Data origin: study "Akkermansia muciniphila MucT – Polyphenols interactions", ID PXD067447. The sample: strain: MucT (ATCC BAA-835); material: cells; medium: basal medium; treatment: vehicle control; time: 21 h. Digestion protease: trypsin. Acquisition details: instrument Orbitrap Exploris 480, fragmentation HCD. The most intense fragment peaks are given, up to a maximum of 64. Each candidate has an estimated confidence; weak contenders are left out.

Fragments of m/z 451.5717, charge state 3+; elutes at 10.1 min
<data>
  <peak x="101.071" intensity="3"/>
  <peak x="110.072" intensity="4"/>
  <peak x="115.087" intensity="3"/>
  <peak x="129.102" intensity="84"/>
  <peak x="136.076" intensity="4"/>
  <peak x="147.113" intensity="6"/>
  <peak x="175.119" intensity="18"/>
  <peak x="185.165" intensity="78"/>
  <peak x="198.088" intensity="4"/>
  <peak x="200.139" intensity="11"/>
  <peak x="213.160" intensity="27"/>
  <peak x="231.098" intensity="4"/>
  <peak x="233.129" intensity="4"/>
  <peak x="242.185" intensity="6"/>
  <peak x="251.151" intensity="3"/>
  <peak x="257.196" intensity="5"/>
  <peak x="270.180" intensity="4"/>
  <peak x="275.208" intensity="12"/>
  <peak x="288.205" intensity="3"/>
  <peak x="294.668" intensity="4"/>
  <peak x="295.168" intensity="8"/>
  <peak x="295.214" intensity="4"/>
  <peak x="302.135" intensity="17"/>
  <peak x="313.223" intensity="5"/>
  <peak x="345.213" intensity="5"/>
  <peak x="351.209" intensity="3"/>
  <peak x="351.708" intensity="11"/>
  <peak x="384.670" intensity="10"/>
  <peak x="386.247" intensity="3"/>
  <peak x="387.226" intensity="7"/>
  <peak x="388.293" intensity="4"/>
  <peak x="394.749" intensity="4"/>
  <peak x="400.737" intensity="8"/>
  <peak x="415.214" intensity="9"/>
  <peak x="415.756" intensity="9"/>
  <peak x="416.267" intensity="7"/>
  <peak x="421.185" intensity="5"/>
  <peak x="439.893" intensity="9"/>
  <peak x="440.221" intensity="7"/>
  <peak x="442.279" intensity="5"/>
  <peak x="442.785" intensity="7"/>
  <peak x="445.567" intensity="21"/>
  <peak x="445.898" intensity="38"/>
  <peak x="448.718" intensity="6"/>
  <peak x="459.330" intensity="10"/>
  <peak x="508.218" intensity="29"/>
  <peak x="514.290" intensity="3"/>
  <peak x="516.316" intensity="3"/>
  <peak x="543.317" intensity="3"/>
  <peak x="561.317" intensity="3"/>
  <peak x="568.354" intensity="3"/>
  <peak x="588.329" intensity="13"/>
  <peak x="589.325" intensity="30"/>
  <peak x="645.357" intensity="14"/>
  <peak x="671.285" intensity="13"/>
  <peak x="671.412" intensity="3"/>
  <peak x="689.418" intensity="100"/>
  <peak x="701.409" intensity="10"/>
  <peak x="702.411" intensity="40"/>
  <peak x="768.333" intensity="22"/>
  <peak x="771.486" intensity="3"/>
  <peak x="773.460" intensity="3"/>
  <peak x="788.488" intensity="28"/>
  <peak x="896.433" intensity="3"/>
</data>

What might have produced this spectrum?
QSLKKPYSMDR (high)

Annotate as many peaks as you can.
m/z 101.071: a1
m/z 136.076: imm. Y
m/z 175.119: y1
m/z 198.088: b2-H2O
m/z 384.670: y6 2+
m/z 421.185: y3
m/z 445.567: parent-H2O 3+
m/z 445.898: parent-NH3 3+
m/z 448.718: y7 2+
m/z 508.218: y4
m/z 671.285: y5
m/z 768.333: y6
m/z 896.433: y7
Further peaks fit a co-eluting peptide: IVTEALKK (2+, m/z 451.29): y1 147.113, b2 213.160, y2 275.208, y3 388.293, y4 459.330, b5 514.290, y6 689.418, y7 788.488